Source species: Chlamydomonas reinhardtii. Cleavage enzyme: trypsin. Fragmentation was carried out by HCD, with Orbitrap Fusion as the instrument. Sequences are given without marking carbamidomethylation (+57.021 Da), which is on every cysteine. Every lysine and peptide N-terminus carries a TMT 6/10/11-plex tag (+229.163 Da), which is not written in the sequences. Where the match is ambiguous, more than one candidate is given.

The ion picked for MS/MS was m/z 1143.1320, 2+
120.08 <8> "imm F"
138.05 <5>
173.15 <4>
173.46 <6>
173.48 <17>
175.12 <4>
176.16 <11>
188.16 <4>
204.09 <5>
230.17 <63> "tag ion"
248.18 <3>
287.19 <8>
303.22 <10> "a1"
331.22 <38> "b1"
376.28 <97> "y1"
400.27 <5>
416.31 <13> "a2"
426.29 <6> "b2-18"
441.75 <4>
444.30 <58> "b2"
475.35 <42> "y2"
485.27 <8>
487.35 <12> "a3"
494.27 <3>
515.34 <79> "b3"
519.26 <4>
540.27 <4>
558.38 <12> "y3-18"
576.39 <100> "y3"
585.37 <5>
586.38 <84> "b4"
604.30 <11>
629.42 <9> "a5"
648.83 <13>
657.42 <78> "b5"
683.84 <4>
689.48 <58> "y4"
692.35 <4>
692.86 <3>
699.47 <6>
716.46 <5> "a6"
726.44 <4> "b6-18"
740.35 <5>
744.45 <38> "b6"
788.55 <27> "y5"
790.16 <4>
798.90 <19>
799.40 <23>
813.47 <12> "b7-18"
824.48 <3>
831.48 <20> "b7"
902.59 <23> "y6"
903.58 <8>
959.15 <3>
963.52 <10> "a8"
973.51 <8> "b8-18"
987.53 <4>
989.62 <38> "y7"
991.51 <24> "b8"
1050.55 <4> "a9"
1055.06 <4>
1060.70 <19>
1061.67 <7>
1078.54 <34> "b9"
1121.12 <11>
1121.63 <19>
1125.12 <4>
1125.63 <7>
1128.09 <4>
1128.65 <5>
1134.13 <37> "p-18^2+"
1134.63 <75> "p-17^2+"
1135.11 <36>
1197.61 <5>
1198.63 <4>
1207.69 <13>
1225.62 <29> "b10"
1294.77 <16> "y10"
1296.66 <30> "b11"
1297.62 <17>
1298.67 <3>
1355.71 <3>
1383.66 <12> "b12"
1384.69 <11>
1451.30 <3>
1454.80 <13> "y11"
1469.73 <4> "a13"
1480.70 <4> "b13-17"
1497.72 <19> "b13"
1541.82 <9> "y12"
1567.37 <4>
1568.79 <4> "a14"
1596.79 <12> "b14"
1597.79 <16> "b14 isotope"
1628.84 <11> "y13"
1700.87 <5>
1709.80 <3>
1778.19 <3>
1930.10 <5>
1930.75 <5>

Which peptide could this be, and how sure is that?
1) TLAAASSCSFASNVITVK - confident

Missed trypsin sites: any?
Zero missed sites.